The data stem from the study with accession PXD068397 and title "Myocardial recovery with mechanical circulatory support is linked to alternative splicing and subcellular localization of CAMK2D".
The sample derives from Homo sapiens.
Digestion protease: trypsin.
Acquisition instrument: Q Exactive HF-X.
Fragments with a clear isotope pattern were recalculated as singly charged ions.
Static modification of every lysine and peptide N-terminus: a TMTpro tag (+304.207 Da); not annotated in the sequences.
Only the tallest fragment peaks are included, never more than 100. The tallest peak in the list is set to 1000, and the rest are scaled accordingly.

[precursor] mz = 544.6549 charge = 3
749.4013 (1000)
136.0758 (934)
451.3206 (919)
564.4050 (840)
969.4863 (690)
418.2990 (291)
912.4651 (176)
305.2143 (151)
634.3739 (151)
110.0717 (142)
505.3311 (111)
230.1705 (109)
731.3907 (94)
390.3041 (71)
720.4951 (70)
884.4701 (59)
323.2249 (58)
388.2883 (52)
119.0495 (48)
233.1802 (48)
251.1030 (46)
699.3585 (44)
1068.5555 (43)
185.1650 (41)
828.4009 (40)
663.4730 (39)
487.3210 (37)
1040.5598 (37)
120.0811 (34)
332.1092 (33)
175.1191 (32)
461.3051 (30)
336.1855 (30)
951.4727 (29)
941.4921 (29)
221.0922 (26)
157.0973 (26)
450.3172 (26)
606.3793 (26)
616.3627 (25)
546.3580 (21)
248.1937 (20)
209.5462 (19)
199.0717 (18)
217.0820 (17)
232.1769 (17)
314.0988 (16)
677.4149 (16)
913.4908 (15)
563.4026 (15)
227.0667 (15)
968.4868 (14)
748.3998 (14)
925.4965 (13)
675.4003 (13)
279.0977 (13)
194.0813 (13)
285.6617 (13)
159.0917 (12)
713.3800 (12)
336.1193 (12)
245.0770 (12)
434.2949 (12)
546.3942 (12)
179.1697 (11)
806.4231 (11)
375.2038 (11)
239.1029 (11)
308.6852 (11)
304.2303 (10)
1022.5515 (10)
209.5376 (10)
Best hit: LSEDYGVLK 0.99
Formula: C62[13C]14H124N12[15N]4O22
Calculated mass: 1630.9427 Da
Explained intensity: 85%
Bond coverage: 8 of 8
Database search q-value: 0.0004
Taxon: Homo sapiens
Order not fixed by the main ion series: none
Peaks accounted for: Y immonium = 136.0758, int. GV = 157.0973, int. SE-18 = 199.0717, int. SE = 217.0820, int. YG = 221.0922, int. ED-18 = 227.0667, int. ED = 245.0770, int. DY-28 = 251.1030, int. DY = 279.0977, whole tag = 305.2143, int. SED-18 = 314.0988, int. SED = 332.1092, int. DYG = 336.1193, a1 = 390.3041, b1 = 418.2990, y1-17 = 434.2949, y1 = 451.3206, b2-18 = 487.3210, b2 = 505.3311, y2-18 = 546.3942, y2 = 564.4050, a3 = 606.3793, b3-18 = 616.3627, b3 = 634.3739, y3 = 663.4730, y4 = 720.4951, b4-18 = 731.3907, b4 = 749.4013, a5 = 884.4701, b5 = 912.4651, a6 = 941.4921, b6-18 = 951.4727, b6 = 969.4863, a7 = 1040.5598, b7 = 1068.5555